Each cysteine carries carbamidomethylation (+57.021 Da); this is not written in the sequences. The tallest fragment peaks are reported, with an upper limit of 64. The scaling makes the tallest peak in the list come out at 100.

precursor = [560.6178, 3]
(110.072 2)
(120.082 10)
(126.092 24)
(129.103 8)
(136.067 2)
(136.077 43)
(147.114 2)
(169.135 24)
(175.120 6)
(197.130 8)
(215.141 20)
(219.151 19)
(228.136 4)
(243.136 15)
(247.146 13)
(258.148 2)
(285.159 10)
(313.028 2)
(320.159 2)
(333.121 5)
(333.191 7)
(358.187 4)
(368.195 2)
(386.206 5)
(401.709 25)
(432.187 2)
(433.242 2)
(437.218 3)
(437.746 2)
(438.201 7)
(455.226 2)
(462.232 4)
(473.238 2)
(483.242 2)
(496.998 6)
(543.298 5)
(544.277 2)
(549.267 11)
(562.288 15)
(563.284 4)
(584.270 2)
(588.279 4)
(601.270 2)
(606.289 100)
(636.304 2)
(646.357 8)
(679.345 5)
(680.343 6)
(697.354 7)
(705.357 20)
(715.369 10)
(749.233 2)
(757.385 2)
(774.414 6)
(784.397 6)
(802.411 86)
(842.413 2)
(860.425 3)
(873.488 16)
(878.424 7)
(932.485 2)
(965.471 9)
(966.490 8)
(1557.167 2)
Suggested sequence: [Acetyl]-LESTGGKYPVGSESAR, 0.55; LESTGGK[Acetyl]YPVGSESAR, 0.45
From protein: Activity-regulated cytoskeleton-associated protein (ARC, Q7LC44) | Location: 130-145 | Taxon: Homo sapiens | Measured neutral mass: 1678.832 Da
Annotation under the best match: y(6) at 606.289, y(8) at 802.411, imm Y at 136.077, y(8)(2+) at 401.709, int(PV-28) at 169.135, y(7) at 705.357, y(5) at 549.267, b(7) at 715.369, y(9) at 965.471, int(PV) at 197.130, b(7)-18 at 697.354, y(3) at 333.191, b(8) at 878.424, y(1) at 175.120, y(8)-18 at 784.397, y(6)-18 at 588.279, y(4) at 462.232, b(7)(2+) at 358.187, b(8)-18 at 860.425, y(9)(2+) at 483.242

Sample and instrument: Sampled organism(s): Homo sapiens. Peptides were generated by digestion with trypsin. The fragmentation method was HCD.